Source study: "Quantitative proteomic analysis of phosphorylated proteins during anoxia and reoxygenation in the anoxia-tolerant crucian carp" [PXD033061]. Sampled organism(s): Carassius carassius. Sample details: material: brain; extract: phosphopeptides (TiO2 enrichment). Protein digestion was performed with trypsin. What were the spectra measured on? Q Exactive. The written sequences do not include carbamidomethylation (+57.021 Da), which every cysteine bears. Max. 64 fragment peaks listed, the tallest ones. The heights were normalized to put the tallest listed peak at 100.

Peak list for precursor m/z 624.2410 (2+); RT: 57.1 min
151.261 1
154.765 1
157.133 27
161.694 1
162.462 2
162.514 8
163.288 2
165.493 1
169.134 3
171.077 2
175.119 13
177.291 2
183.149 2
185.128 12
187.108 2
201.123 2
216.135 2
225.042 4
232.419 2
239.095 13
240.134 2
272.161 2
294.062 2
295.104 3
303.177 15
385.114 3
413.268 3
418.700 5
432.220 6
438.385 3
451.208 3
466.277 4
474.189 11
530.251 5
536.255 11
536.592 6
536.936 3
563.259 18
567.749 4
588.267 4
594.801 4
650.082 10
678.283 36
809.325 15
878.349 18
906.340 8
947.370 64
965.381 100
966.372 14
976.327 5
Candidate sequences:
* ALSS(ph)MDMEQR (99%)
Modifications: phosphorylation on S4 | Chemical formula: C45H79N14O21PS2 | Theoretical neutral mass: 1246.4723 Da | Mass error: -3.9 ppm | Matched intensity: 55% | Order not shown by the fragments: A1-L2
Fragment ions: 157.13 -> a2, 175.12 -> y1, 185.13 -> b2, 201.12 -> int(LS), 272.16 -> b3, 303.18 -> y2, 432.22 -> y3, 563.26 -> y4, 678.28 -> y5, 809.33 -> y6, 878.35 -> y7-H3PO4, 965.38 -> y8-H3PO4, 976.33 -> y7